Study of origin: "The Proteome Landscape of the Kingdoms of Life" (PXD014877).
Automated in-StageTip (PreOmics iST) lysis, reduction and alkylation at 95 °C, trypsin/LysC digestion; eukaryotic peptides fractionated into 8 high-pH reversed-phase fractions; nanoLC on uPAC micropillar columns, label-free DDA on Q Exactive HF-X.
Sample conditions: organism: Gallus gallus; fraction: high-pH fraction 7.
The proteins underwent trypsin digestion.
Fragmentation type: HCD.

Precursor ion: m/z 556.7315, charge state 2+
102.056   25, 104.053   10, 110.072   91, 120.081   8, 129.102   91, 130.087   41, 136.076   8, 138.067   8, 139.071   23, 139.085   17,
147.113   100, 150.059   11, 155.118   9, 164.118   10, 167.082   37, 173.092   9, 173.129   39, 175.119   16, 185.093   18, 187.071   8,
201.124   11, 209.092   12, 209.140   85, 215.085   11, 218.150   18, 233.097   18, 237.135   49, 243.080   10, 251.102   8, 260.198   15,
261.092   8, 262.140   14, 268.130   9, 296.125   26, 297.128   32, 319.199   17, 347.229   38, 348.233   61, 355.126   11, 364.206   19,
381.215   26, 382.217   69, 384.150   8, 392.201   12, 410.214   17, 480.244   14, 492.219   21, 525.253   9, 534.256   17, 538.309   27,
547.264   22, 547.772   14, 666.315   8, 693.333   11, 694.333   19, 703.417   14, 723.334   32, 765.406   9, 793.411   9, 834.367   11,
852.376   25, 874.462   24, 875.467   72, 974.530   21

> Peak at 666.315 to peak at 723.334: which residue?
With a residue mass of 57.021, glycine (G) matches the gap of 57.019.

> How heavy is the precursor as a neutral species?
Mass (neutral) 1111.448 Da, computed as (m/z − 1.00728) × 2.

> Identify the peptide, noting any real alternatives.
1. EMEGGEFADK [firm, 99%]

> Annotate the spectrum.
- a(1), 102.06
- imm M, 104.05
- imm F, 120.08
- y(1)-H2O, 129.10
- y(1)-NH3, 130.09
- y(1), 147.11
- a(2), 233.10
- b(2)-H2O, 243.08
- b(2), 261.09
- y(2), 262.14
- y(4), 480.24
- y(9)(2+), 492.22
- y(6), 666.32
- y(7), 723.33
- y(8)-H2O, 834.37
- y(8), 852.38

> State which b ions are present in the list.
b2.

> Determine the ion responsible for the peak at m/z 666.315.
m/z 666.315 = y(6); the last 6 residues (GEFADK), charge 1+.

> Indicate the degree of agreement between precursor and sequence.
That is an error of -0.7 ppm, since the calculated m/z is 556.7319.

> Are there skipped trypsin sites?
None present.